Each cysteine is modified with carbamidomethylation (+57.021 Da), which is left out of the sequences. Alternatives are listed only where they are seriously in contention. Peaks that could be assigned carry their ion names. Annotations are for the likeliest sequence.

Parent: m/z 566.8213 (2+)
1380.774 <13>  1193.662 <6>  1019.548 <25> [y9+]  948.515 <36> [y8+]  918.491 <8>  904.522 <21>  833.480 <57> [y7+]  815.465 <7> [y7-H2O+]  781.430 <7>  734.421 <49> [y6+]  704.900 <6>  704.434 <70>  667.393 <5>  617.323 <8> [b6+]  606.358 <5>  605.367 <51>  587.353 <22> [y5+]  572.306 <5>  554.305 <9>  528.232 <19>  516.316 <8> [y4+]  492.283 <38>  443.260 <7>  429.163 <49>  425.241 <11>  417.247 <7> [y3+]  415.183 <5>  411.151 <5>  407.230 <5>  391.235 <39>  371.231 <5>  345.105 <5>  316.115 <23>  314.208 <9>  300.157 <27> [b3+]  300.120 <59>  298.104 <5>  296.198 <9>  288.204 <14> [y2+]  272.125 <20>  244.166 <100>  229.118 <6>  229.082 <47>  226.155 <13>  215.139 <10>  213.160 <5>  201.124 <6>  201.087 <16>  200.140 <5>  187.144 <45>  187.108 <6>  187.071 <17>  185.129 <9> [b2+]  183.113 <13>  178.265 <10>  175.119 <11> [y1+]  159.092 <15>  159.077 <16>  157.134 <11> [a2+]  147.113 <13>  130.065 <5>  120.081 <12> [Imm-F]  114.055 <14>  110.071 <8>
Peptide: LADVFAVELR
Reliability: high
Modifications: none | Calculated mass: 1131.6288 Da | Error: -0.7 ppm | Cleavages seen: 9 of 9 | Protein's organism: Mus musculus | Precursor neutral mass: 1131.628 Da | Order not fixed by the main ion series: none

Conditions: Derived from Mus musculus. Experimental condition: strain: EGFP-SSC cell line; material: spermatogonial stem cell lysate; treatment: H3K9me2 peptide bait; time: 48 h differentiation co-culture; extract: biotin-streptavidin peptide pull-down, on-bead digest. Proteolytic enzyme: trypsin. Data were collected on Orbitrap Fusion Lumos. Peaks come from MaxQuant's processed lists, in which most multiply charged fragments are given as 1+.